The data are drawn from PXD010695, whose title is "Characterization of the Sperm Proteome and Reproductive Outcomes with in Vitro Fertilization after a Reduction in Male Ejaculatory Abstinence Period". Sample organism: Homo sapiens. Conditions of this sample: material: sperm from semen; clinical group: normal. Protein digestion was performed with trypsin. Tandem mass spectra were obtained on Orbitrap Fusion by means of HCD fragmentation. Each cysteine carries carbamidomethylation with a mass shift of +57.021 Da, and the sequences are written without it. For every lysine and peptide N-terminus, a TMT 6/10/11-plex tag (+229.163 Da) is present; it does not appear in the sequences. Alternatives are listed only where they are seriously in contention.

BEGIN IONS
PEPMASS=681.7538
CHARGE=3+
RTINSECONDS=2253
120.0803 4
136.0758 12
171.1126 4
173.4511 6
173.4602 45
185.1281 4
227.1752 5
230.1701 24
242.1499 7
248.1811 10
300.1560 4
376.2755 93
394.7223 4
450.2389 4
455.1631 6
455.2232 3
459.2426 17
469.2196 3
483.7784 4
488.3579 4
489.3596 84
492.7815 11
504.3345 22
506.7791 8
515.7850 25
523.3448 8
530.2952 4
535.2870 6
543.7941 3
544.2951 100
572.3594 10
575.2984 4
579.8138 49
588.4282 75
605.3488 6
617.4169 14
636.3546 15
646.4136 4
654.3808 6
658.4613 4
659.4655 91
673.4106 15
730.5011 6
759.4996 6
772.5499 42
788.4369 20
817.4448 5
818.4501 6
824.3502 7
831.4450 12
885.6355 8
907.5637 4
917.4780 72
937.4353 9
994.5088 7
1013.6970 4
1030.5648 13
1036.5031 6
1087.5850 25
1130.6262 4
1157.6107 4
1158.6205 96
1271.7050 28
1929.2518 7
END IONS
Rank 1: LTQTDELGALLAVLK
Confidence: high
Next best: nothing close
Formula: C87[13C]8H165N19[15N]2O27
Theoretical neutral mass: 2042.2393 Da
Matched intensity: 60%
Cleavages seen: 12 of 14
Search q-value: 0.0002
From protein: HEAT repeat-containing protein 6 (HEATR6, Q6AI08)
Species: Homo sapiens
Residues whose order the peaks leave open: L1-Q3
Ion assignments: 376.2755 y1, 489.3596 y2, 588.4282 y3, 659.4655 y4, 772.5499 y5, 885.6355 y6, 1013.6970 y8, 572.3594 b3, 673.4106 b4, 788.4369 b5, 917.4780 b6, 1030.5648 b7, 1087.5850 b8, 1158.6205 b9, 1271.7050 b10, 1130.6262 a9, 171.1126 int(LG), 185.1281 int(AL), 227.1752 int(LL), 242.1499 int(LGA), 300.1560 int(ELG), 230.1701 intact tag